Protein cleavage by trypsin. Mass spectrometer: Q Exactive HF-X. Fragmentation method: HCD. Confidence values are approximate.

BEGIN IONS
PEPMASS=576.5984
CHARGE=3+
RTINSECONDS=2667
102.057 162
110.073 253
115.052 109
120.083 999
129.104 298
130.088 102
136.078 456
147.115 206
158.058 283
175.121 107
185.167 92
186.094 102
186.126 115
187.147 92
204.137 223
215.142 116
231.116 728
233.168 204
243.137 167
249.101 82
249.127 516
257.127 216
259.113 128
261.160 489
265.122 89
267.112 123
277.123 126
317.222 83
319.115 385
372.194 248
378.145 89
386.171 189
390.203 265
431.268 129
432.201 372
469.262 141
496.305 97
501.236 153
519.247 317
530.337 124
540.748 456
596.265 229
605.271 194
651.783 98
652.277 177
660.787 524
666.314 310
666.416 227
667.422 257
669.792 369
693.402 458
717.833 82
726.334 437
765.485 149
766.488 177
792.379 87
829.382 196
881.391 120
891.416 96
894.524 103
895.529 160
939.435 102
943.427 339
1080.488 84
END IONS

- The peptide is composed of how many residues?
  A total of 14 residues.

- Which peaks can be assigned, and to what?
  y1+ +K 147.115
y2+ +G 204.137
y3+ +G 261.160
y6+ +FEE 666.314
y7+ +Y 829.382
y8+ +N 943.427
y9+ +H 1080.488
y9++ 540.748
y12++ +LEE 726.334
b2+ +EF 277.123
b3+ +L 390.203
b4+ +E 519.247
b9++ 605.271
b10++ +E 669.792
y1-H2O+ 129.104
y1-NH3+ 130.088
y2-H2O+ 186.126
b2-H2O+ 259.113
b3-H2O+ 372.194
b4-H2O+ 501.236
b7-H2O+ 881.391
b9-H2O++ 596.265
b10-H2O++ 660.787
a1+ 102.057
a2+ 249.127
internal-GG 115.052
internal-LE-CO 215.142
internal-LE 243.137
internal-EH-H2O 249.101
internal-EH 267.112
immonium H 110.073
immonium F 120.083
immonium Y 136.078

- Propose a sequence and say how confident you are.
  EFLEEHNYFEEGGK
Match probability: 0.99

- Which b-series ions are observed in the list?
  b2, b3, b4, b9 and b10.